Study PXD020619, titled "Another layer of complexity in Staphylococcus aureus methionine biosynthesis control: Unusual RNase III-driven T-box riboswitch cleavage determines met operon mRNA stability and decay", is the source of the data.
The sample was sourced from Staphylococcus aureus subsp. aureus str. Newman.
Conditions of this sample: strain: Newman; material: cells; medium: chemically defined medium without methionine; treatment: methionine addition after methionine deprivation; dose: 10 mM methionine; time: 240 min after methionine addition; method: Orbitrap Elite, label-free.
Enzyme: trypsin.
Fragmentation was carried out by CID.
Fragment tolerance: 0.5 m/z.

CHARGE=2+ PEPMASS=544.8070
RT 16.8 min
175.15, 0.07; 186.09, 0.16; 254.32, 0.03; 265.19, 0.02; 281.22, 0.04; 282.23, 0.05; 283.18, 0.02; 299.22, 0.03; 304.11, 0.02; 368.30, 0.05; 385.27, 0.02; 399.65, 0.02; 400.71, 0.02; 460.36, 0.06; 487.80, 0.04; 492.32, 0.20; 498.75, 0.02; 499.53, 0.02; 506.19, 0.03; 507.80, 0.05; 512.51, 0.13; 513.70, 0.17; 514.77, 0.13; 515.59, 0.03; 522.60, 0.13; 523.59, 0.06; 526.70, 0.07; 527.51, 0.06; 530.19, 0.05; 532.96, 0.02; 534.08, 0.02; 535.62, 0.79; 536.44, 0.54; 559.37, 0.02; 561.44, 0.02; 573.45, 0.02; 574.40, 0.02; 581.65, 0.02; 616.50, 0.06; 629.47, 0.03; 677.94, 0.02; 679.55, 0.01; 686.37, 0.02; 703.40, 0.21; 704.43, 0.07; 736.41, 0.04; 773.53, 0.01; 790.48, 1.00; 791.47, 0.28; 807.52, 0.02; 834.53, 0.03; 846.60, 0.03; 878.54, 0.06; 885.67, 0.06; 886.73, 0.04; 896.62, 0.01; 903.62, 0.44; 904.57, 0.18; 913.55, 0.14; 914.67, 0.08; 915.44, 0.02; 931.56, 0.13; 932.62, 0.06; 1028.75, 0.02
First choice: [+57.0215]-KISSGVGVER (55%) or K[+57.0215]ISSGVGVER (35%)
Organism: Staphylococcus aureus
Fragment matches for the leading candidate: {"y(1)": 175.15, "y(2)": 304.11, "y(4)": 460.36, "y(6)": 616.50, "y(7)": 703.40, "y(8)": 790.48, "y(9)": 903.62, "b(1)": 186.09, "b(2)": 299.22, "b(5)": 530.19, "b(6)": 629.47, "y(3)-H2O": 385.27, "y(9)-H2O": 885.67, "b(2)-H2O": 281.22, "b(2)-NH3": 282.23, "b(3)-H2O": 368.30, "b(5)-H2O": 512.51, "precursor-H2O 2+": 535.62, "y(7) isotope": 704.43, "y(8) isotope": 791.47, "y(9)-H2O isotope": 886.73, "y(9) isotope": 904.57}